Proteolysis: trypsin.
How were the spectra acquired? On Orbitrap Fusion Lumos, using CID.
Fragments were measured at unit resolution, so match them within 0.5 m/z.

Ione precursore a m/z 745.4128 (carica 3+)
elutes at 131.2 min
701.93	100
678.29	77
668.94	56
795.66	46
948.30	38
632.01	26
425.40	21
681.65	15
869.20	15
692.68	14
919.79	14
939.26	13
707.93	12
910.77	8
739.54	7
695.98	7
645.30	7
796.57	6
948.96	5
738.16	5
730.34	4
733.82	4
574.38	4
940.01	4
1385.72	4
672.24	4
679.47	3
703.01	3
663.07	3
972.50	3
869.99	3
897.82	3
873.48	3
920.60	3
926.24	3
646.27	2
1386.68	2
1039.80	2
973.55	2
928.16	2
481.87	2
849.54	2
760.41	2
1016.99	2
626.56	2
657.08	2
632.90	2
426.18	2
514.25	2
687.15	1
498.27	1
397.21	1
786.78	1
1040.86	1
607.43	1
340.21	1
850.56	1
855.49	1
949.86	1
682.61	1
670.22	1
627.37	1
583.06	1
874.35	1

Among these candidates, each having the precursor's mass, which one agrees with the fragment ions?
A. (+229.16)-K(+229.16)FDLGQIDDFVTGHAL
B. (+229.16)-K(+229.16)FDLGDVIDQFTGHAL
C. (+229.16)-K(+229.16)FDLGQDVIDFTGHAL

The answer is C. b and y ions matched in the spectrum: 12 for A, 13 for B and 20 for C.

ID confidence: 99%
Fragment assignments:
b3^2	425.40
b4^2	481.87
b6^2	574.38
b7^2	632.01
y6	645.30
y6 M+1	646.27
b14^3	678.29
b8^2	681.65
b15^3	701.93
b9^2	738.16
prec-H2O^3	739.54
b10^2	795.66
b3	849.54
b3 M+1	850.56
b11^2	869.20
y8	873.48
y8 M+1	874.35
b12^2	919.79
b13-H2O^2	939.26
b13^2	948.30
y9	972.50
y9 M+1	973.55
y13	1385.72
y13 M+1	1386.68